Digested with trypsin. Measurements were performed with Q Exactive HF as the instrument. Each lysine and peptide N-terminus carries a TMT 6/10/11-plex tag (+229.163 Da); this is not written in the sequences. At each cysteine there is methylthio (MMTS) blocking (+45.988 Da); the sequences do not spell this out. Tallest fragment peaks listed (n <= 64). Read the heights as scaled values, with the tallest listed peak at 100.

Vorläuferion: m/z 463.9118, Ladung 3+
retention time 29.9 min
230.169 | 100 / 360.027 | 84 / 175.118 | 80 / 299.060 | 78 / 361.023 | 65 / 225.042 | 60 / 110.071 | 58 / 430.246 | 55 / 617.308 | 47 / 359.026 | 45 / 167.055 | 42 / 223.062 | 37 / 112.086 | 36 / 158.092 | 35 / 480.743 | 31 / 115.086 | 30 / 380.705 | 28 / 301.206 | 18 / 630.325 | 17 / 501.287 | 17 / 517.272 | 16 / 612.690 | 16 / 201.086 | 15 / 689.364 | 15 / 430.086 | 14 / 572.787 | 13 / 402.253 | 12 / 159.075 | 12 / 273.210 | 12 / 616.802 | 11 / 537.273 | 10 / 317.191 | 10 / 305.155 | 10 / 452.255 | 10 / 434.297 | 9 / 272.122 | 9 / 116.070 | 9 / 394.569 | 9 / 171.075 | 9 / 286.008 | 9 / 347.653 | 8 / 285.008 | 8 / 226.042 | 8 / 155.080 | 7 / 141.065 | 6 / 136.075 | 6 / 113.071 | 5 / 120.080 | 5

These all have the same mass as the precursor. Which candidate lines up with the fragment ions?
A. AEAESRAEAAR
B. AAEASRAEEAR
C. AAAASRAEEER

Answer: A, AEAESRAEAAR. b and y ions that find a matching peak: 11 for A, 4 for B and 2 for C.

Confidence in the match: 0.99
Identified fragments: 112.086 immonium R-NH3, 158.092 y1-NH3, 175.118 y1, 230.169 cleaved tag, 272.122 int(AEA), 273.210 a1, 301.206 b1, 317.191 y3, 380.705 y7 2+, 402.253 a2, 430.246 b2, 480.743 y9 2+, 501.287 b3, 517.272 y5, 537.273 b8 2+, 572.787 b9 2+, 630.325 b4